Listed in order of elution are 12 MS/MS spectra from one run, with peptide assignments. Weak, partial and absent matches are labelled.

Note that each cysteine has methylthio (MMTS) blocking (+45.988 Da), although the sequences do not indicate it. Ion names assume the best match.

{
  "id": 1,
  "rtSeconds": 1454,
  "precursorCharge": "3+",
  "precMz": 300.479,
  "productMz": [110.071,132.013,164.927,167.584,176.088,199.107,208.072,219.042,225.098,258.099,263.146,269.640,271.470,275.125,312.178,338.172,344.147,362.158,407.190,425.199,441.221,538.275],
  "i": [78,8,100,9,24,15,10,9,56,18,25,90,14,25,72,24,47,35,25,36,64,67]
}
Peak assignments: 312.178 [y2], 441.221 [y3], 538.275 [y4], 269.640 [y4(2+)], 338.172 [y5(2+)], 271.470 [y6(3+)], 225.098 [b2], 362.158 [b3], 344.147 [b3-18], 275.125 [int. HH], 110.071 [Imm-H]
Call: SHHPEHR
Estimated probability: 98%
Modified residues: none
Formula: C37H54N16O11
Theoretical neutral mass: 898.4158 Da
Explained intensity: 67%
Stretches of unproven order: H6-R7

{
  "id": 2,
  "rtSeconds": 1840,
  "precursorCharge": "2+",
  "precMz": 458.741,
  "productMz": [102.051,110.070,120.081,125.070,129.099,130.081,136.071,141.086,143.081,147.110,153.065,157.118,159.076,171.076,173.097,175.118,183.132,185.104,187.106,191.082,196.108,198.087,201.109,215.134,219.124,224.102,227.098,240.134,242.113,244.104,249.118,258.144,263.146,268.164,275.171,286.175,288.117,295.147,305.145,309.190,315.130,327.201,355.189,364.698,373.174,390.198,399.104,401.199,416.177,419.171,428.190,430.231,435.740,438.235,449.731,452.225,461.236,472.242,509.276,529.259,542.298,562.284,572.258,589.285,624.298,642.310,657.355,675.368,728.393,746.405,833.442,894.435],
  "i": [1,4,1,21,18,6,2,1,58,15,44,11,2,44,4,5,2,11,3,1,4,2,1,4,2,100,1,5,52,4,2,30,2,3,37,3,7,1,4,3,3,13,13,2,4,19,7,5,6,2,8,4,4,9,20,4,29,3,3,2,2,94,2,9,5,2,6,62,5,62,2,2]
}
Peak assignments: 275.171 [y2], 390.198 [y3], 461.236 [y4], 562.284 [y5], 675.368 [y6], 746.405 [y7], 833.442 [y8], 171.076 [b2], 242.113 [b3], 642.310 [b7], 258.144 [y2-17], 373.174 [y3-17], 657.355 [y6-18], 728.393 [y7-18], 364.698 [y7-18(2+)], 153.065 [b2-18], 224.102 [b3-18], 438.235 [b5-18], 509.276 [b6-18], 624.298 [b7-18], 143.081 [a2], 449.731 [p-18(2+)], 159.076 [int. SA], 268.164 [int. ALT-18], 286.175 [int. ALT], 288.117 [int. TAD], 315.130 [int. ADQ], 416.177 [int. TADQ]
Call: (+26)-GSALTADQK
Estimated probability: 85%
Modified residues: an acetaldehyde adduct on the N-terminus
Theoretical neutral mass: 915.4662 Da
Explained intensity: 77%
Stretches of unproven order: Q8-K9

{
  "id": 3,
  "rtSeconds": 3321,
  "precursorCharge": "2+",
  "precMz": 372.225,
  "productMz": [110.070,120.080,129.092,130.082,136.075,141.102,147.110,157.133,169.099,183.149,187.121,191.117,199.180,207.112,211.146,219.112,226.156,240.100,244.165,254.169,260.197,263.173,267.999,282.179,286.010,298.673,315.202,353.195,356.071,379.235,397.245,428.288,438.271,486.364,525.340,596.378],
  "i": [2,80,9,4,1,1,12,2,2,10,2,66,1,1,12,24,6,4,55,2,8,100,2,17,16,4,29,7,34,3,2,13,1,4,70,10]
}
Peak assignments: 244.165 [y2], 315.202 [y3], 428.288 [y4], 525.340 [y5], 263.173 [y5(2+)], 596.378 [y6], 219.112 [b2], 226.156 [y2-18], 191.117 [a2], 141.102 [int. AP-28], 169.099 [int. AP], 183.149 [int. PL-28], 211.146 [int. PL], 282.179 [int. APL], 379.235 [int. PLAP], 120.080 [Imm-F]
Call: FAPLAPK
Estimated probability: 99%
Modified residues: none
Formula: C37H58N8O8
Theoretical neutral mass: 742.4378 Da
Explained intensity: 81%
Stretches of unproven order: P6-K7

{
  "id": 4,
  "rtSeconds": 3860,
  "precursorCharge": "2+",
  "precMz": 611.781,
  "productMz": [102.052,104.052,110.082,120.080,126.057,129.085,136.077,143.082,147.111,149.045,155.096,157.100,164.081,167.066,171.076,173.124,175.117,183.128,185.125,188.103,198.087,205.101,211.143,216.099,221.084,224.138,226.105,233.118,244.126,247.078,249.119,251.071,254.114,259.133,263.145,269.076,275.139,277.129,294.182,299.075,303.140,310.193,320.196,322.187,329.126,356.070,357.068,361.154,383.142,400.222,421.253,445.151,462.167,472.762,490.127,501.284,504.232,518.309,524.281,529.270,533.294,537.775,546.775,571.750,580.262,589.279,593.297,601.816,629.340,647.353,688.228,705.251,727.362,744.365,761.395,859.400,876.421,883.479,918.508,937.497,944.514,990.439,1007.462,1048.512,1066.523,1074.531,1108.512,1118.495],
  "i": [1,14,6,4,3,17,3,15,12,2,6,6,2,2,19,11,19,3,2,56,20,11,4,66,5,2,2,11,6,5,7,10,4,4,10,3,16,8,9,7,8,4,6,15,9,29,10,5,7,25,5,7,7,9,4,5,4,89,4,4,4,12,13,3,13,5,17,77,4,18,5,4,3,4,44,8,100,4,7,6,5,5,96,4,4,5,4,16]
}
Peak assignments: 175.117 [y1], 322.187 [y2], 421.253 [y3], 518.309 [y4], 647.353 [y5], 761.395 [y6], 876.421 [y7], 1007.462 [y8], 504.232 [y8(2+)], 1108.512 [y9], 216.099 [b2], 462.167 [b4], 705.251 [b6], 501.284 [y4-17], 629.340 [y5-18], 744.365 [y6-17], 859.400 [y7-17], 990.439 [y8-17], 198.087 [b2-18], 329.126 [b3-18], 688.228 [b6-17], 188.103 [a2], 104.052 [Imm-M], 120.080 [Imm-F]
Call: NTMDNEPVFR
Estimated probability: 99%
Modified residues: none
Formula: C51H79N15O18S
Theoretical neutral mass: 1221.5448 Da
Explained intensity: 52%
Stretches of unproven order: none

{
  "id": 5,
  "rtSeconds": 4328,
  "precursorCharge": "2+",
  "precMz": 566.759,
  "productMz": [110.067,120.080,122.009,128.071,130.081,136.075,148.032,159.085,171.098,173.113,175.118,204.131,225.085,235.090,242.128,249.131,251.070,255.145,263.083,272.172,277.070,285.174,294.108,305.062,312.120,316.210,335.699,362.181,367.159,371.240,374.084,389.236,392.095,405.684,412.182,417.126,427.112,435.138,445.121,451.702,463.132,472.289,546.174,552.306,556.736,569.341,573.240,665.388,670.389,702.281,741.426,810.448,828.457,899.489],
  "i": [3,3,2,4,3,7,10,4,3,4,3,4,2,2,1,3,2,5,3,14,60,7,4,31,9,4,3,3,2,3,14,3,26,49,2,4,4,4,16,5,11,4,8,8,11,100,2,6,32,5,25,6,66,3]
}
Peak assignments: 175.118 [y1], 272.172 [y2], 371.240 [y3], 472.289 [y4], 569.341 [y5], 285.174 [y5(2+)], 670.389 [y6], 335.699 [y6(2+)], 741.426 [y7], 828.457 [y8], 305.062 [b2], 392.095 [b3], 463.132 [b4], 255.145 [y2-17], 810.448 [y8-18], 374.084 [b3-18], 445.121 [b4-18], 546.174 [b5-18], 128.071 [a1], 277.070 [a2], 435.138 [a4]
Call: (+26)-ECSATPTVPR
Estimated probability: 90%
Modified residues: an acetaldehyde adduct on the N-terminus
Theoretical neutral mass: 1131.5053 Da
Explained intensity: 71%
Stretches of unproven order: E1-C2

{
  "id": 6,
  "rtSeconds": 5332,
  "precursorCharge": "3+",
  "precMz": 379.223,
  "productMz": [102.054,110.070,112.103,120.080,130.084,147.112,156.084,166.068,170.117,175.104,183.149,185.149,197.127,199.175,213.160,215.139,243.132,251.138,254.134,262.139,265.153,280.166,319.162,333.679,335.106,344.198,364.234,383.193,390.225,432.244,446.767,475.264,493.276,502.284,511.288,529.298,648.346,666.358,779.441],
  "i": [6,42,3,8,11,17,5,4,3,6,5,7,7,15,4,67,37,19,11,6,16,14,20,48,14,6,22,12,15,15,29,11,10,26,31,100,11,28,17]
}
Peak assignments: 147.112 [y1], 262.139 [y2], 319.162 [y3], 432.244 [y4], 529.298 [y5], 265.153 [y5(2+)], 666.358 [y6], 333.679 [y6(2+)], 779.441 [y7], 390.225 [y7(2+)], 446.767 [y8(2+)], 511.288 [y9(2+)], 243.132 [b2], 648.346 [y6-18], 502.284 [y9-18(2+)], 215.139 [a2], 364.234 [int. LLH], 383.193 [int. PLGD], 493.276 [int. ELLH], 102.054 [Imm-E], 110.070 [Imm-H]
Call: LELLHPLGDK isolated at M+1
Estimated probability: 99%
Modified residues: none
Formula: C52H87N13O15
Theoretical neutral mass: 1133.6445 Da
Explained intensity: 79%
Stretches of unproven order: none

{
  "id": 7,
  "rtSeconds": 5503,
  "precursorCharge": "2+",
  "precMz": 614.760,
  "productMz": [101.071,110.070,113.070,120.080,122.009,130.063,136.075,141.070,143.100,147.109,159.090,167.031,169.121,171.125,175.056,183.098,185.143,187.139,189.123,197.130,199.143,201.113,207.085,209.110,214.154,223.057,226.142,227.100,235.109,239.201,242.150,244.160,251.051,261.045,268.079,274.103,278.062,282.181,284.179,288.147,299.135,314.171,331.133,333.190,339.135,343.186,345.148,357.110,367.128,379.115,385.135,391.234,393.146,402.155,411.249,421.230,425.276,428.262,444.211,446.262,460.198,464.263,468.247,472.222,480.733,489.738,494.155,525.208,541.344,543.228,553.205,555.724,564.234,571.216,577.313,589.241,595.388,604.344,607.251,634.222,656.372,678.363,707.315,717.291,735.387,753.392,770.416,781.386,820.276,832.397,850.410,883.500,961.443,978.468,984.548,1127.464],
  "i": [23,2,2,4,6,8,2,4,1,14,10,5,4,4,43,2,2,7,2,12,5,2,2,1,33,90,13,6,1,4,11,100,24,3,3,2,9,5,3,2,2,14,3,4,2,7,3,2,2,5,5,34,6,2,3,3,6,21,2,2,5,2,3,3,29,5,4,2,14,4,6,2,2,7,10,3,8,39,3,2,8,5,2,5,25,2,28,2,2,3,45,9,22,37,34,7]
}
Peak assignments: 391.234 [y3], 577.313 [y4], 678.363 [y5], 735.387 [y6], 850.410 [y7], 978.468 [y8], 489.738 [y8(2+)], 1127.464 [y9], 564.234 [y9(2+)], 251.051 [b2], 832.397 [y7-18], 961.443 [y8-17], 480.733 [y8-18(2+)], 555.724 [y9-17(2+)], 820.276 [b7-18], 223.057 [a2], 274.103 [int. DGT], 101.071 [Imm-Q], 120.080 [Imm-F], 159.090 [Imm-W]
Call: TCQDGTWFPK
Estimated probability: 99%
Modified residues: only the fixed ones
Formula: C54H77N13O16S2
Theoretical neutral mass: 1227.5053 Da
Explained intensity: 38%
Stretches of unproven order: F8-K10

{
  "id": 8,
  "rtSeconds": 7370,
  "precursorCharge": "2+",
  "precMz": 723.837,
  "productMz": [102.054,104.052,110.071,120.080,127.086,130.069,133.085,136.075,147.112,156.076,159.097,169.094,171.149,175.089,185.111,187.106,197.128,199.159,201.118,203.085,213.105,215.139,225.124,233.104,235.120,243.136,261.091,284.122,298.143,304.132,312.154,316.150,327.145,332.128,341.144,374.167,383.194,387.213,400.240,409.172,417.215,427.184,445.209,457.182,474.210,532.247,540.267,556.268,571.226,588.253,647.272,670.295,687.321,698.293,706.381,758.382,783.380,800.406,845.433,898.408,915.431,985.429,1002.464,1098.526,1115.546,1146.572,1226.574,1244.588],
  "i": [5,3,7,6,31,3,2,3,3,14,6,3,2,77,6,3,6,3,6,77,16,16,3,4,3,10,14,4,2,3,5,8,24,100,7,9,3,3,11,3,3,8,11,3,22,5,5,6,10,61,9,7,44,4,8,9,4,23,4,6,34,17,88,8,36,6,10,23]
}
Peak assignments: 156.076 [y1], 327.145 [y3], 474.210 [y4], 588.253 [y5], 687.321 [y6], 800.406 [y7], 915.431 [y8], 1002.464 [y9], 1115.546 [y10], 1244.588 [y11], 203.085 [b2], 332.128 [b3], 445.209 [b4], 532.247 [b5], 647.272 [b6], 457.182 [y4-17], 571.226 [y5-17], 670.295 [y6-17], 783.380 [y7-17], 898.408 [y8-17], 985.429 [y9-17], 1098.526 [y10-17], 1226.574 [y11-18], 175.089 [a2], 304.132 [a3], 417.215 [a4], 215.139 [int. EL-28], 225.124 [int. EL-18], 243.136 [int. EL], 261.091 [int. ME], 316.150 [int. LSD], 102.054 [Imm-E], 104.052 [Imm-M], 110.071 [Imm-H], 120.080 [Imm-F]
Call: AMELSDLVNFNGH
Estimated probability: 99%
Modified residues: none
Formula: C62H95N17O21S
Theoretical neutral mass: 1445.6609 Da
Explained intensity: 80%
Stretches of unproven order: A1-M2, N11-G12

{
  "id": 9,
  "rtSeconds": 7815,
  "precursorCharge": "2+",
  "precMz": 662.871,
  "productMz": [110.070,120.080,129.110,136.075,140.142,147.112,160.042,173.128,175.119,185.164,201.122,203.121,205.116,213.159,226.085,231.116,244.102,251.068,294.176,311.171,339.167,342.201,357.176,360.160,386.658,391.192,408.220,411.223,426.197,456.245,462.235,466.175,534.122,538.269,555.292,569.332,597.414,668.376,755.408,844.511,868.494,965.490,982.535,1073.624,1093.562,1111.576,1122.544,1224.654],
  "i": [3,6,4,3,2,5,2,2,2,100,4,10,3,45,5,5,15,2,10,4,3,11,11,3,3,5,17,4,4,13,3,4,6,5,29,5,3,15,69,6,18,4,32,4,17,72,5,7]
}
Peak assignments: 147.112 [y1], 294.176 [y2], 408.220 [y3], 555.292 [y4], 668.376 [y5], 755.408 [y6], 868.494 [y7], 982.535 [y8], 1111.576 [y9], 1224.654 [y10], 213.159 [b2], 342.201 [b3], 456.245 [b4], 569.332 [b5], 391.192 [y3-17], 538.269 [y4-17], 1093.562 [y9-18], 185.164 [a2], 173.128 [int. IS-28], 201.122 [int. IS], 339.167 [int. IEN-18], 357.176 [int. IEN], 462.235 [int. SIFN], 120.080 [Imm-F]
Call: VIENISIFNFK isolated at M+1
Estimated probability: 99%
Modified residues: none
Formula: C63H98N14O17
Theoretical neutral mass: 1322.7234 Da
Explained intensity: 82%
Stretches of unproven order: none

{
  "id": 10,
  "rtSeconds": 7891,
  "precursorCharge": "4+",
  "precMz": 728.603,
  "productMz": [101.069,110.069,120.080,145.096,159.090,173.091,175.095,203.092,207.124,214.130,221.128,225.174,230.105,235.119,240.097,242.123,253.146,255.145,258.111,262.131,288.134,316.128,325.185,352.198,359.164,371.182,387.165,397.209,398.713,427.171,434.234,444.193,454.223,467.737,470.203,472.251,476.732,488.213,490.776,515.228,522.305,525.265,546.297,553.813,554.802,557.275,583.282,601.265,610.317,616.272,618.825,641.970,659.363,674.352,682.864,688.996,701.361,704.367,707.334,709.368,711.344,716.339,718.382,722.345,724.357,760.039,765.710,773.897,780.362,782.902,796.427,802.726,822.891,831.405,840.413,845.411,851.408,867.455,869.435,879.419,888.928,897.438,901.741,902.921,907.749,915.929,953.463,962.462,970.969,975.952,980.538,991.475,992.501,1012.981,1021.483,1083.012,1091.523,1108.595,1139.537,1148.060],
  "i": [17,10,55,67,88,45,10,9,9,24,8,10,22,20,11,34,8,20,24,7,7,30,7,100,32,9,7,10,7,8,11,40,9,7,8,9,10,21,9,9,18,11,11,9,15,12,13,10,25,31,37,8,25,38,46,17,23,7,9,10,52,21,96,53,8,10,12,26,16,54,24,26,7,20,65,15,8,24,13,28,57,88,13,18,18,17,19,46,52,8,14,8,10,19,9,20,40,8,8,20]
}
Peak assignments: no ion series assigned
Call: not identified

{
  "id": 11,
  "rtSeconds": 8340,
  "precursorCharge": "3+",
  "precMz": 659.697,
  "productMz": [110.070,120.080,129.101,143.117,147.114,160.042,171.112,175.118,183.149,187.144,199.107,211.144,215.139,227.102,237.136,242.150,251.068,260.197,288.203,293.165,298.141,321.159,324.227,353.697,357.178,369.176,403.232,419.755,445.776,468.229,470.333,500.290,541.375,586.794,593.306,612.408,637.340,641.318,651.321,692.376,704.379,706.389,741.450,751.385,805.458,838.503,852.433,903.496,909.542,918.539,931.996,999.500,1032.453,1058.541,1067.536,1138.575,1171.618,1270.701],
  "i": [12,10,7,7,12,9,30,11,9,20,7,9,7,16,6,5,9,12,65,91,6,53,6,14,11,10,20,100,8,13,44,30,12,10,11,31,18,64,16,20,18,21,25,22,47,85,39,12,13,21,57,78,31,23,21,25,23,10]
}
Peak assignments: 147.114 [y1], 260.197 [y2], 187.144 [y3(2+)], 470.333 [y4], 541.375 [y5], 612.408 [y6], 741.450 [y7], 838.503 [y8], 419.755 [y8(2+)], 909.542 [y9], 1058.541 [y10], 1171.618 [y11], 1270.701 [y12], 704.379 [y13(2+)], 931.996 [y18(2+)], 171.112 [b2], 242.150 [b3], 357.178 [b4], 706.389 [b7], 353.697 [b7(2+)], 805.458 [b8], 403.232 [b8(2+)], 918.539 [b9], 1067.536 [b10], 1138.575 [b11], 129.101 [y1-18], 143.117 [a2], 183.149 [int. PI-28], 199.107 [int. PE-28], 211.144 [int. PI], 227.102 [int. PE], 237.136 [int. VH], 298.141 [int. APE], 324.227 [int. PII], 369.176 [int. APEA], 110.070 [Imm-H]
Call: LGADLVHVICAPEAAPIIK isolated at M+1
Estimated probability: 99%
Modified residues: only the fixed ones
Formula: C89H150N22O24S2
Theoretical neutral mass: 1975.0635 Da
Explained intensity: 56%
Stretches of unproven order: L5-V6

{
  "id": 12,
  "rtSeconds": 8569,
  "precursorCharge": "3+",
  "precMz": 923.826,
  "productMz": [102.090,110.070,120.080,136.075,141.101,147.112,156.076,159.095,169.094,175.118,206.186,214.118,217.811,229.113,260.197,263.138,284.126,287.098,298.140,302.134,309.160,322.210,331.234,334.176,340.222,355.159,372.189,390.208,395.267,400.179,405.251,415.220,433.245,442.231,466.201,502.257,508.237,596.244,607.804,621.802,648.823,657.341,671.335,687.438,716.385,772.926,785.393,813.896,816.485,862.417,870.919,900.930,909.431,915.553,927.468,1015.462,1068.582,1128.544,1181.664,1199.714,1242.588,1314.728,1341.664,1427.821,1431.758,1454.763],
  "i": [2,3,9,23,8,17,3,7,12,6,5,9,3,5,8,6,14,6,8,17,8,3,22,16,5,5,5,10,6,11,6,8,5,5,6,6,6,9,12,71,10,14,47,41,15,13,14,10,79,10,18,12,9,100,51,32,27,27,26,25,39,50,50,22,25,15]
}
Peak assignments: 147.112 [y1], 260.197 [y2], 331.234 [y3], 687.438 [y7], 816.485 [y8], 915.553 [y9], 1199.714 [y12], 1314.728 [y13], 1427.821 [y14], 334.176 [b3], 433.245 [b4], 1015.462 [b9], 508.237 [b9(2+)], 1128.544 [b10], 1242.588 [b11], 621.802 [b11(2+)], 1341.664 [b12], 671.335 [b12(2+)], 1454.763 [b13], 785.393 [b14(2+)], 813.896 [b15(2+)], 870.919 [b16(2+)], 927.468 [b17(2+)], 862.417 [b16-17(2+)], 405.251 [a4], 214.118 [int. NV], 263.138 [int. YV], 287.098 [int. DGN], 442.231 [int. NVLD], 110.070 [Imm-H], 136.075 [Imm-Y]
Call: LGYVGMHEQINVLDGNLVEGSLVALK isolated at M+1
Estimated probability: 99%
Modified residues: none
Formula: C123H202N32O38S
Theoretical neutral mass: 2767.4579 Da
Explained intensity: 71%
Stretches of unproven order: L1-Y3, G5-Q9, G20-V23

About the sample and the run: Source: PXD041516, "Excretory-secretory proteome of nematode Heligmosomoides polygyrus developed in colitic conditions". This one is from Heligmosomoides polygyrus bakeri. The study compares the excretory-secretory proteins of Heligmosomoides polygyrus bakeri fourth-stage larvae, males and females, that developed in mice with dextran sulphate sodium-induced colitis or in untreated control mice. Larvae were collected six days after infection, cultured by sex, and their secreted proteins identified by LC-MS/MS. Sample details: material: excretory-secretory products; time: L4 stage (6 days post infection). The peptides result from digestion with trypsin. Spectrometer: LTQ Orbitrap Elite.